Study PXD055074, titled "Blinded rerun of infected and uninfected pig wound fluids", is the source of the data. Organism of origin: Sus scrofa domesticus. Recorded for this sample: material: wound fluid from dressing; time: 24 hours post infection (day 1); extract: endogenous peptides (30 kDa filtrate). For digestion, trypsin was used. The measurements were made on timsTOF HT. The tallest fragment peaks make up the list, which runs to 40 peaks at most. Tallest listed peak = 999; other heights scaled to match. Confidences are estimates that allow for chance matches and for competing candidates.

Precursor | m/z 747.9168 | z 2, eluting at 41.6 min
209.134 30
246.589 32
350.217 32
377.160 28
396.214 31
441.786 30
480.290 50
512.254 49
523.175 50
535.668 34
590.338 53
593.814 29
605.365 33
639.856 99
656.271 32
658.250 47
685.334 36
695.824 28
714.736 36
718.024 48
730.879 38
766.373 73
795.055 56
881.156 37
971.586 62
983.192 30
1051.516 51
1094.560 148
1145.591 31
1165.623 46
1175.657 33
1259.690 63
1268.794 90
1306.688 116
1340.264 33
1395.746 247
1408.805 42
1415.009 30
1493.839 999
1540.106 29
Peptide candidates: {"VHLSAEEKEAVLGL": 0.80, "other": 0.20}
Assignments: 209.134 (a2), 350.217 (b3), 512.254 (b9++), 766.373 (b7), 1094.560 (b10), 1145.591 (y11), 1306.688 (b12), 1395.746 (y13)